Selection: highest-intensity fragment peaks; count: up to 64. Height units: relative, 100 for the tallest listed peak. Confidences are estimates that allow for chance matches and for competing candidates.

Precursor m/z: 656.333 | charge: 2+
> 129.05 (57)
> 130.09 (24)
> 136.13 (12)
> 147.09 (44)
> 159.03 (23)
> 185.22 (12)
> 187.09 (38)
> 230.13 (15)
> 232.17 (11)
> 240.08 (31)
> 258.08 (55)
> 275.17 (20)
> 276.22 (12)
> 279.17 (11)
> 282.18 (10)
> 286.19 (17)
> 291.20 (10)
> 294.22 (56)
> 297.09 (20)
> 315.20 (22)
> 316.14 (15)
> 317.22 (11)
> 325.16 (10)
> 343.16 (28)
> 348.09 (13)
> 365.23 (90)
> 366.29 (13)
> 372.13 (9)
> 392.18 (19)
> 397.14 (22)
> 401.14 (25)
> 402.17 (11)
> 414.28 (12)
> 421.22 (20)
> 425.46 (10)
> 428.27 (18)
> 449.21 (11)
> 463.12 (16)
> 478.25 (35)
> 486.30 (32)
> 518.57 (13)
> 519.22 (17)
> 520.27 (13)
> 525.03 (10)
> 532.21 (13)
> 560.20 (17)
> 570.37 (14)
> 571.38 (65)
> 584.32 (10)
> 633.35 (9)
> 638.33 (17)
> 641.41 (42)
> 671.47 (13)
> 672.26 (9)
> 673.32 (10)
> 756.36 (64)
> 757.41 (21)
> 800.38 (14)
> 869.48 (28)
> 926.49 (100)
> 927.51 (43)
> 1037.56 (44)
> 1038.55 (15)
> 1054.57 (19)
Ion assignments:
* 129.05 = b2
* 136.13 = Y immonium
* 147.09 = y1
* 230.13 = a3
* 240.08 = b3-H2O
* 258.08 = b3
* 294.22 = y2
* 365.23 = y3
* 366.29 = y3 iso1
* 478.25 = y4
* 641.41 = y5
* 756.36 = y6
* 757.41 = y6 iso1
* 869.48 = y7
* 926.49 = y8
* 927.51 = y8 iso1
* 1037.56 = y9-NH3
* 1038.55 = y9-NH3 iso1
* 1054.57 = y9
Rank 1: AGEQGLDYIAFK (very strong)
Modifications: none; Chemical formula: C60H90N14O19; Bond coverage: 10 of 11; Protein's organism: Solanum lycopersicum; Measured neutral mass: 1310.651 Da; Order taken from the database: A1-G2

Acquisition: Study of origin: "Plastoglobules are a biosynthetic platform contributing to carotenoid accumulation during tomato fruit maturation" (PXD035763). Sample organism: Solanum lycopersicum. Plastoglobules isolated by sucrose gradient flotation, acetone precipitated, miST digestion with LysC/trypsin, SCX cleanup, nanoLC-MS/MS on Orbitrap Exploris 480. Conditions of this sample: strain: Micro-Tom; material: fruit plastoglobules. For digestion, trypsin was used. The instrument used was Orbitrap Exploris 480. The fragment scans are low resolution (about ±0.5 m/z).